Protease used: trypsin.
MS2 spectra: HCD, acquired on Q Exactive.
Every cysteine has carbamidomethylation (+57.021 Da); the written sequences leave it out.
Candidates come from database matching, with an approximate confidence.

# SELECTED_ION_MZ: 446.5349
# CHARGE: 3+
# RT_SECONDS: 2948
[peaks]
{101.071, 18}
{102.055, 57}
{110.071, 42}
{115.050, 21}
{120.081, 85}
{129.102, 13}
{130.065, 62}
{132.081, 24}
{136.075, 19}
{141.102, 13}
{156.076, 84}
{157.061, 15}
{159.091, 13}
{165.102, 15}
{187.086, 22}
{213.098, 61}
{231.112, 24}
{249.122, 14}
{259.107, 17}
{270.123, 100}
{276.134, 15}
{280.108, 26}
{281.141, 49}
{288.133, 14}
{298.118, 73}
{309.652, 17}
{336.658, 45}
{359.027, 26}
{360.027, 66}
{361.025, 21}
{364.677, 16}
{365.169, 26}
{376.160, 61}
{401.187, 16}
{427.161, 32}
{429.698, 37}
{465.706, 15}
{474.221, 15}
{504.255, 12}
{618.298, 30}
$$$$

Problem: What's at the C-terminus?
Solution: H, that is, histidine.

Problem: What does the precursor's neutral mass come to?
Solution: 1336.583 Da. Working: subtract the proton mass 1.00728 from the m/z, then multiply by 3.

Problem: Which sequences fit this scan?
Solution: EWEFQK[+114.0429]YGH [99%]

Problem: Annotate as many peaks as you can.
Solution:
imm. Q 101.071
a1 102.055
imm. H 110.071
imm. F 120.081
imm. Y 136.075
y1 156.076
imm. W 159.091
y2 213.098
internal FQ 276.134
a2 288.133
b2-H2O 298.118
y4^2 309.652
y5-NH3^2 365.169
y3 376.160
b3-H2O 427.161
y4 618.298

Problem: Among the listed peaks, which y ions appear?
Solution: y1, y2, y3 and y4.

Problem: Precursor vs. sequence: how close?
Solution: Theory gives m/z 446.5352; the error is then -0.6 ppm.

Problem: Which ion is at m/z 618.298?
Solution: The annotation at m/z 618.298 is y4, which stands for the last 4 residues (KYGH), charge 1+.

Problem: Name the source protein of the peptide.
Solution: E3 ubiquitin-protein ligase RBX1 (Rbx1, P62878), residues 100 to 108.